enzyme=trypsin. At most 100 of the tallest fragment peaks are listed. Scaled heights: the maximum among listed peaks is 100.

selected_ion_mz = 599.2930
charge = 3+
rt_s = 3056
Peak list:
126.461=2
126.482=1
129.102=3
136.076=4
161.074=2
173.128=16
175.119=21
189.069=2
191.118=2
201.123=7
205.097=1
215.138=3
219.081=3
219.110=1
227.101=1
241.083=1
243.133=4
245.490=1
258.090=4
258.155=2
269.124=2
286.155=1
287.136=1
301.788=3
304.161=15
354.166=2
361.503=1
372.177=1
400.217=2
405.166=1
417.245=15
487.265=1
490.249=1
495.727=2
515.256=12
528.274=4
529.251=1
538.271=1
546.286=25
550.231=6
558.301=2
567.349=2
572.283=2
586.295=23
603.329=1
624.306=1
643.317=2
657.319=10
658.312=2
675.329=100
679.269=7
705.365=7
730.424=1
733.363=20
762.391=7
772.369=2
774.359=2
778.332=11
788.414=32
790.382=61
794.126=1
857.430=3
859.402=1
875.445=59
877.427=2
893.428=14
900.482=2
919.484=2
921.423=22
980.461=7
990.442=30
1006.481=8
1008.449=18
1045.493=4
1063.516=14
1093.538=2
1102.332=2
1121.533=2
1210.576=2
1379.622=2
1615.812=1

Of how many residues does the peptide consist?
The peptide is 15 residues long.

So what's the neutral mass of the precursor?
1794.857 Da [(m/z − 1.00728) × 3].

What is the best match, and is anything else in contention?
{"TRQEAFGMSIEELER": "near certain, 99%"}

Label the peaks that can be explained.
y5: 675.329
b7: 790.382
y7: 875.445
y6: 788.414
b9-H2O: 990.442
y4: 546.286
b5: 586.295
b8: 921.423
y1: 175.119
b6: 733.363
b9: 1008.449
int. SI-CO: 173.128
y2: 304.161
y3: 417.245
a8: 893.428
y9: 1063.516
b4: 515.256
y5-H2O: 657.319
y8: 1006.481
a9: 980.461
int. SI: 201.123
a6: 705.365
a7: 762.391
y4-H2O: 528.274
int. IE: 243.133
y9-H2O: 1045.493
int. MS: 219.081
int. IE-CO: 215.138
y7-H2O: 857.430
b10: 1121.533
y3-NH3: 400.217
a5: 558.301
a10: 1093.538
int. GM-CO: 161.074
y10: 1210.576
b2: 258.155
int. AF-CO: 191.118
b9-H2O++: 495.727
int. GM: 189.069
b12: 1379.622
b7-H2O: 772.369
int. IEE-H2O: 354.166
y2-NH3: 287.136
int. AF: 219.110
int. IEE: 372.177
a4: 487.265
int. FG: 205.097

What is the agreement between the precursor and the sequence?
Calculated m/z: 599.2930; error: +0.1 ppm.

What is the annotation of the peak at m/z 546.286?
Ion y4 is the peak at m/z 546.286: the last 4 residues (ELER), charge 1+.

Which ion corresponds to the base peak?
The identity of the m/z 675.329 peak is y5: the last 5 residues (EELER), charge 1+.